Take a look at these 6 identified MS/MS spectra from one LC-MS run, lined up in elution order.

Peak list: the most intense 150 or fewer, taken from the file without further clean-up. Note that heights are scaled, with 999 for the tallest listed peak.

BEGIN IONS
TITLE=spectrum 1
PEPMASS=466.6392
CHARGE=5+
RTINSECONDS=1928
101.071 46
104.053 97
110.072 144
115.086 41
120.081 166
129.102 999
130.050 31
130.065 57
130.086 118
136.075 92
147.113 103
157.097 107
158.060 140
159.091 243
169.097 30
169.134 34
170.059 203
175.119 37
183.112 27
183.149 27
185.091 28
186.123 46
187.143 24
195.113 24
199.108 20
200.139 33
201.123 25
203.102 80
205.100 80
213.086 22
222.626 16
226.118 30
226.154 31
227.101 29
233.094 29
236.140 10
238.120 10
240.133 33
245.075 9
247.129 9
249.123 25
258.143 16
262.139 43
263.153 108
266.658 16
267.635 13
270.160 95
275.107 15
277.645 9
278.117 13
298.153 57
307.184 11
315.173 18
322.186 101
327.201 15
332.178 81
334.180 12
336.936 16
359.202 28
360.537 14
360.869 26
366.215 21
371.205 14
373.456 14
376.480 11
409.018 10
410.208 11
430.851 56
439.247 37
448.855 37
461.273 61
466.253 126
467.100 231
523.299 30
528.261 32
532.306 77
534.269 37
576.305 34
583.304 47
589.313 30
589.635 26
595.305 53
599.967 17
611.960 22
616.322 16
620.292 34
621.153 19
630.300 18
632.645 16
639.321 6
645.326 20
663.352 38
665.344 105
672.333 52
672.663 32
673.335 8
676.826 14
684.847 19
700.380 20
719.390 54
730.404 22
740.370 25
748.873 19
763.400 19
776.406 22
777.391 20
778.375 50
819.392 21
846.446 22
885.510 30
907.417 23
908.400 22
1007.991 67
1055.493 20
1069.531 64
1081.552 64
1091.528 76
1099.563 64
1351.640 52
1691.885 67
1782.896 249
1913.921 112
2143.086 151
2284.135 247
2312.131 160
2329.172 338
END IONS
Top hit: WKTMSAKEKGKFEDMAKADK
Estimated probability: 99%
Share of listed intensity explained: 44%
Assignments:
ion	m/z
y1	147.113
y2	262.139
y4	461.273
y5	532.306
y5^2	266.658
y6	663.352
y6^2	332.178
y7	778.375
y8	907.417
y13^2	748.873
y16	1782.896
y17	1913.921
y18^2	1007.991
y18^3	672.333
y19	2143.086
b13^2	776.406
b15^3	599.967
y1-H2O	129.102
y1-NH3	130.086
y4-NH3^2	222.626
y5-NH3^2	258.143
y6-H2O	645.326
y13-NH3^2	740.370
b2-NH3	298.153
parent	2329.172
immonium M	104.053
immonium F	120.081
immonium W	159.091
y18^3 M+1	672.663

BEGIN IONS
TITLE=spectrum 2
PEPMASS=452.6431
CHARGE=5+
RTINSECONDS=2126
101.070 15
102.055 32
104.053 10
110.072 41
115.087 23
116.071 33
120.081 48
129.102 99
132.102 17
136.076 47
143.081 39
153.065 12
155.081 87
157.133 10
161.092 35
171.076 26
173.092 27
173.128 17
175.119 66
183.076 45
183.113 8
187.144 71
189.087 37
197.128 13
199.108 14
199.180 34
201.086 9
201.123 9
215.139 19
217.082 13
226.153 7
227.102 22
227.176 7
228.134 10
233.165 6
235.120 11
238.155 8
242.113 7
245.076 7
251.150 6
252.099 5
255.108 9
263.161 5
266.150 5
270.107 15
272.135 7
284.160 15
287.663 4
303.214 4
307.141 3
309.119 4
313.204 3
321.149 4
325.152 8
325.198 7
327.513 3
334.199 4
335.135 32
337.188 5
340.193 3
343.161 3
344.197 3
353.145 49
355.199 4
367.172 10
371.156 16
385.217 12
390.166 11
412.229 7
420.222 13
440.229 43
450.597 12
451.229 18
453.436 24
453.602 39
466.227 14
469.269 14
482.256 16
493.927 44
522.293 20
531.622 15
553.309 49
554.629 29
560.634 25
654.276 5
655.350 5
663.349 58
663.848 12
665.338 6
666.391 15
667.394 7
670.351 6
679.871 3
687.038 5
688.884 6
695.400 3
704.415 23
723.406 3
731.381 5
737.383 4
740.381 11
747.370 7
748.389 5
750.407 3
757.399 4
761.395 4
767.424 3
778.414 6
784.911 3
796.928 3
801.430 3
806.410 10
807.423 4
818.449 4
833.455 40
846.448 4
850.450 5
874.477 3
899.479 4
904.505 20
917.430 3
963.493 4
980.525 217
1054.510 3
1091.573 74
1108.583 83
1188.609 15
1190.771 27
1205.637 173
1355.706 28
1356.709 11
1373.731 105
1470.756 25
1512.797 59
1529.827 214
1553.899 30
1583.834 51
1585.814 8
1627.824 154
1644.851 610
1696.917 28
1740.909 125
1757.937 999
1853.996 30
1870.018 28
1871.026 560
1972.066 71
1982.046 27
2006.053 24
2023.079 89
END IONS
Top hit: EASTLIDRPAPQFERASSKR
Estimated probability: 99%
Share of listed intensity explained: 70% | Protein match: Band 4.1-like protein 2 (Epb41l2, O70318)
Assignments:
ion	m/z
y1	175.119
y2	303.214
y6	704.415
y7	833.455
y8	980.525
y8^3	327.513
y9	1108.583
y10	1205.637
y12	1373.731
y13	1529.827
y14	1644.851
y15	1757.937
y16	1871.026
y17	1972.066
y18^3	687.038
b2	201.086
y5-NH3^2	266.150
y6-NH3^2	344.197
y8-NH3	963.493
y8-NH3^2	482.256
y10-NH3	1188.609
y12-H2O	1355.706
y13-NH3	1512.797
y14-NH3	1627.824
y15-NH3	1740.909
y16-NH3	1853.996
b2-H2O	183.076
b3-H2O	270.107
b4-H2O	371.156
a1	102.055
a2	173.092
int(ST-CO)	161.092
int(ST-H2O)	171.076
int(TL-CO)	187.144
int(ST)	189.087
int(TL-H2O)	197.128
int(LI-CO)	199.180
int(TL)	215.139
int(LI)	227.176
int(DR)	272.135
int(RPA)	325.198
int(IDR)	385.217
immonium Q	101.070
immonium F	120.081
y12-H2O M+1	1356.709

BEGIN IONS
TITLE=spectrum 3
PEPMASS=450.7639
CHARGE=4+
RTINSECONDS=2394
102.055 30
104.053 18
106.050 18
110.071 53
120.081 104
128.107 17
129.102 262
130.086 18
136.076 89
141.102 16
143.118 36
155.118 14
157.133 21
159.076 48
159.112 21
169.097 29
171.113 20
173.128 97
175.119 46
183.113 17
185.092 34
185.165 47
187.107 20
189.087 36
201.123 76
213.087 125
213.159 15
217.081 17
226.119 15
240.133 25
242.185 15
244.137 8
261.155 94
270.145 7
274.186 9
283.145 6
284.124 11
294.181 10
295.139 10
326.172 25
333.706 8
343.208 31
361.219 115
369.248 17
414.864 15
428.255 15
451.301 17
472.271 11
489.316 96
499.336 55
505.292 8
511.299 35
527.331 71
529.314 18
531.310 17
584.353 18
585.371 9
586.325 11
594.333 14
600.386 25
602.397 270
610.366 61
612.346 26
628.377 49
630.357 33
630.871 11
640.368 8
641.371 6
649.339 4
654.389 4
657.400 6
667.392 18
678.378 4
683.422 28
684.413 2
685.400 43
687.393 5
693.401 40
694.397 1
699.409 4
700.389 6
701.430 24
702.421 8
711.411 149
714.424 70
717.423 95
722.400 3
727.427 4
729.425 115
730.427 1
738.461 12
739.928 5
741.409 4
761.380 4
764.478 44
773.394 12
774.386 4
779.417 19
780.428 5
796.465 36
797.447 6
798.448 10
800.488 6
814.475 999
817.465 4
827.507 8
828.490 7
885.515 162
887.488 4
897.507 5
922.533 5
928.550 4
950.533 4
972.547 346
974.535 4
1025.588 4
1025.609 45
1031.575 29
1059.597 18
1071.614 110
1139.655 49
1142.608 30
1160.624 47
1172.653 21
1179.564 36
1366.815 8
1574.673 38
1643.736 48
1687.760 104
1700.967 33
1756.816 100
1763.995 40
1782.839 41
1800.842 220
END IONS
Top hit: VSRLATTVSAPDLKSVR
Estimated probability: 99%
Share of listed intensity explained: 58% | Protein match: Microtubule-associated protein 4 (Map4, P27546)
Assignments:
ion	m/z
y1	175.119
y2	274.186
y3	361.219
y4	489.316
y5	602.397
y6	717.423
y7	814.475
y8	885.515
y9	972.547
y10	1071.614
y11	1172.653
y16	1700.967
b2	187.107
b3	343.208
b5	527.331
b6	628.377
b7	729.425
b8	828.490
y5-NH3	585.371
y6-H2O	699.409
y7-H2O	796.465
y7-NH3	797.447
b2-H2O	169.097
b6-H2O	610.366
b7-H2O	711.411
b9-H2O	897.507
a2	159.112
a5	499.336
a6	600.386
a7	701.430
int(SA)	159.076
int(TV-CO)	173.128
int(TV-H2O)	183.113
int(PD-CO)	185.092
int(TV)	201.123
int(PD)	213.087
int(LK)	242.185
int(APD)	284.124
int(PDL)	326.172
int(PDLKSV)	640.368
int(PDLKSV) M+1	641.371
b7 M+1	730.427

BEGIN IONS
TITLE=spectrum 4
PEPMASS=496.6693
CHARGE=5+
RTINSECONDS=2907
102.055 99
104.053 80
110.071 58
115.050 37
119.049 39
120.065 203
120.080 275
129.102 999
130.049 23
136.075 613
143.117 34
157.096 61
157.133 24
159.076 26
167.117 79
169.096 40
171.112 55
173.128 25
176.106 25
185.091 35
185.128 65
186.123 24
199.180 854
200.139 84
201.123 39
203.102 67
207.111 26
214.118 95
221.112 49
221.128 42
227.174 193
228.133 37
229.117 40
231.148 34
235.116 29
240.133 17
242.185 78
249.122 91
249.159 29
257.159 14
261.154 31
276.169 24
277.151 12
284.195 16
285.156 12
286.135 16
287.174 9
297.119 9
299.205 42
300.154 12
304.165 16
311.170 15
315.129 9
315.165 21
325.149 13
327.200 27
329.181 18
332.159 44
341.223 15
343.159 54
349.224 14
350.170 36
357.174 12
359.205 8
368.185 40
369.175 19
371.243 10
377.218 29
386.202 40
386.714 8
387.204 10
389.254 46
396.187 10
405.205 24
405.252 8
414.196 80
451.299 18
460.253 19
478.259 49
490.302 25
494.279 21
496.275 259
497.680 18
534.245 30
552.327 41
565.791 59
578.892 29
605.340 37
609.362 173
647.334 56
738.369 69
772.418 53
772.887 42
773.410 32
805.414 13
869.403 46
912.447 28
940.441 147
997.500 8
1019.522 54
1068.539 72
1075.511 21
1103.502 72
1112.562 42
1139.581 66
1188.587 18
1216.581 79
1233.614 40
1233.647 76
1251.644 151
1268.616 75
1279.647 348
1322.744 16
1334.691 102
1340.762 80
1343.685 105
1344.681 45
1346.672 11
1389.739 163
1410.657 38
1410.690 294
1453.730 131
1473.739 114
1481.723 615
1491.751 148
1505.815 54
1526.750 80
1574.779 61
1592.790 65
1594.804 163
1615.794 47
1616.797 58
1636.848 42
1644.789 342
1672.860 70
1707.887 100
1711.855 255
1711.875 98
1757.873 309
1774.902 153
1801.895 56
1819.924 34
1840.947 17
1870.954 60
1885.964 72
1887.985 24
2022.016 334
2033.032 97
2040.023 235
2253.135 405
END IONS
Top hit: IIGGVEAKPHSRPYMAYLKFTT
Estimated probability: 90%
Share of listed intensity explained: 37% | Protein match: Mast cell protease 2 (Mcpt2, P15119)
Assignments:
ion	m/z
y1	120.065
y2	221.112
y3	368.185
y5	609.362
y6	772.418
y6^2	386.714
y14	1711.855
y17	2040.023
y20	2253.135
b2	227.174
b3	284.195
b14	1505.815
b15	1636.848
b16	1707.887
b17	1870.954
y1-H2O	102.055
y2-H2O	203.102
y3-H2O	350.170
y4-H2O	478.259
y17-H2O	2022.016
a2	199.180
int(GGV)	214.118
int(IGG)	228.133
int(VEA)	300.154
int(EAK-H2O)	311.170
int(IGGV)	327.200
int(EAK)	329.181
int(GGVE)	343.159
int(GVEA)	357.174
int(KFT-H2O)	359.205
int(KFT)	377.218
int(LKF)	389.254
int(LKFT)	490.302
int(PHSRPY)	738.369
immonium M	104.053
immonium H	110.071
immonium F	120.080
immonium Y	136.075

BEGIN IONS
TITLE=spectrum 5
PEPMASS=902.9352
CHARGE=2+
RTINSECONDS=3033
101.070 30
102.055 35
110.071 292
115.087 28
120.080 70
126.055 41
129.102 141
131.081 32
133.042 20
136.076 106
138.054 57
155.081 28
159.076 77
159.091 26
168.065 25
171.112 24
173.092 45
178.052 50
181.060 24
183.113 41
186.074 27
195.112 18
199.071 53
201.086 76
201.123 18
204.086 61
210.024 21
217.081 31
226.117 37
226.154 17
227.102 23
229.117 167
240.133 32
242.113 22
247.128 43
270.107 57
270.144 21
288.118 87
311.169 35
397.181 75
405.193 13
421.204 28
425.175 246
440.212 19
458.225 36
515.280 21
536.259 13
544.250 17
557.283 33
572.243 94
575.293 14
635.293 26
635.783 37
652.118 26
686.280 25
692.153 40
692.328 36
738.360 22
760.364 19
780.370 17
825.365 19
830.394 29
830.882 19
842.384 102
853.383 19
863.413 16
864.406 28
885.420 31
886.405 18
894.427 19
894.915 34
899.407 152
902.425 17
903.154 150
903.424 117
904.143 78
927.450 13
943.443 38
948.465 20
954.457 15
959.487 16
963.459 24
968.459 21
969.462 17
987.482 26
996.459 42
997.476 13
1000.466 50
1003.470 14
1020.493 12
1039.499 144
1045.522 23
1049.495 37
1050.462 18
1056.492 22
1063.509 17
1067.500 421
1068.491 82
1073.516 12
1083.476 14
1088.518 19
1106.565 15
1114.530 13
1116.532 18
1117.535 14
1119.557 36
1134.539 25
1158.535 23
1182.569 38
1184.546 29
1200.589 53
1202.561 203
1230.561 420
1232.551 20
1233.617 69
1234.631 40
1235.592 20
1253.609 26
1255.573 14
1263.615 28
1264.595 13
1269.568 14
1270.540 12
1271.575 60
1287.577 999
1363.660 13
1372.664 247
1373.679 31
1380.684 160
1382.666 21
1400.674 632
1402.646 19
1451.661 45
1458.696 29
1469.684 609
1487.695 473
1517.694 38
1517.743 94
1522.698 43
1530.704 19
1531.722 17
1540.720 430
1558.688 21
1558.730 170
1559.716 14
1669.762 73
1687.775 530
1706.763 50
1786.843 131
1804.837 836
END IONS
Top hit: (ac)-SSAHFNRGPAYGLSAEV
Estimated probability: 99%
Share of listed intensity explained: 69% | Protein match: Calponin-1 (Cnn1, Q08091)
Assignments:
ion	m/z
y2	247.128
y4	405.193
y7	738.360
y12	1233.617
y13	1380.684
y14	1517.743
b2	217.081
b3	288.118
b4	425.175
b5	572.243
b6	686.280
b7	842.384
b8	899.407
b9	996.459
b10	1067.500
b11	1230.561
b12	1287.577
b13	1400.674
b14	1487.695
b15	1558.730
b16	1687.775
y2-H2O	229.117
y13-NH3	1363.660
b2-H2O	199.071
b3-H2O	270.107
b7-NH3	825.365
b10-H2O	1049.495
b10-NH3	1050.462
b12-H2O	1269.568
b12-H2O^2	635.293
b12-NH3^2	635.783
b13-H2O	1382.666
b13-NH3^2	692.328
b14-H2O	1469.684
b15-H2O	1540.720
b16-H2O	1669.762
a1	102.055
a4	397.181
a5	544.250
a9	968.459
a10	1039.499
a11	1202.561
a13	1372.664
int(SA-CO)	131.081
int(GP)	155.081
int(SA)	159.076
int(GL)	171.112
int(AE-CO)	173.092
int(LS-H2O)	183.113
int(AE)	201.086
int(LS)	201.123
int(GPA)	226.117
int(YGLS)	421.204
immonium H	110.071
immonium F	120.080
immonium Y	136.076
a9 M+1	969.462
a13 M+1	1373.679

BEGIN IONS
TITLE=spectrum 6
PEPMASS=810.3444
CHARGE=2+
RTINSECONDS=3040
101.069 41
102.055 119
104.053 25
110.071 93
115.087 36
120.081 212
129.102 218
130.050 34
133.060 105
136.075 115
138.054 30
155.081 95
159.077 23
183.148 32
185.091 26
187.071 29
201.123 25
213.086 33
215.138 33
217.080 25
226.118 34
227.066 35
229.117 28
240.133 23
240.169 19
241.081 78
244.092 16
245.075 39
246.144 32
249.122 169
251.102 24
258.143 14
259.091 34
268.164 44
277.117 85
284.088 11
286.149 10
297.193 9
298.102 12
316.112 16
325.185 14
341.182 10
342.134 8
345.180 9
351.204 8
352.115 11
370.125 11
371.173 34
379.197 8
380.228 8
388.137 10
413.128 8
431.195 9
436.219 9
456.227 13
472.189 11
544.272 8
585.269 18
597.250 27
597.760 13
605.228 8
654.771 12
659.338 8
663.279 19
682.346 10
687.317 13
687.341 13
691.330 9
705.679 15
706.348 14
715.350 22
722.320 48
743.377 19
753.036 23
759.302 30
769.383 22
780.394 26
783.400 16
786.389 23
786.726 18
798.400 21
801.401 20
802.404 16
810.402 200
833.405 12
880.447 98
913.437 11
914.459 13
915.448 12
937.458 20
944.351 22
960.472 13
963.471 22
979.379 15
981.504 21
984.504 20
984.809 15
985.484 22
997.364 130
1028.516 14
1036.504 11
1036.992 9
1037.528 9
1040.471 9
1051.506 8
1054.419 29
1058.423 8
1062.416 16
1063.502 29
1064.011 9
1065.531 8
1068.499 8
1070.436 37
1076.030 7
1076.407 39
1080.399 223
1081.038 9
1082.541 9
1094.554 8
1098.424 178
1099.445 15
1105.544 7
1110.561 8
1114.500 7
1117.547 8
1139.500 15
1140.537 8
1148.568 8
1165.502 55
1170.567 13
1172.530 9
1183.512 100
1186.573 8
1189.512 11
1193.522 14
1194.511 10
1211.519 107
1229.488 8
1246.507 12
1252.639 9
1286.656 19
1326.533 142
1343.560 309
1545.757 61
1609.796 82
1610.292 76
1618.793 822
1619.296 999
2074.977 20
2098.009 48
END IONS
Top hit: FEPGLGMEHC(cam)DTLN
Estimated probability: 90%
Share of listed intensity explained: 22% | Protein match: Calponin-1 (Cnn1, Q08091)
Assignments:
ion	m/z
y1	133.060
y2	246.144
y6	759.302
y9	1076.407
y11	1246.507
y12	1343.560
b2	277.117
b4	431.195
b5	544.272
y2-NH3	229.117
y5-NH3	605.228
y11-NH3	1229.488
y12-NH3	1326.533
y12-H2O^2	663.279
a2	249.122
int(PGL)	268.164
int(PGLG)	325.185
int(PGLGM)	456.227
int(PGLGME)	585.269
immonium E	102.055
immonium M	104.053
immonium H	110.071
immonium F	120.081

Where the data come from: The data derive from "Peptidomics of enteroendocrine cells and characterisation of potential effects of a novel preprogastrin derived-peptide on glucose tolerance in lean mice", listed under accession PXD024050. Sampled organism(s): Mus musculus. No protease step here; the peptides were measured undigested. Instrument = Q Exactive.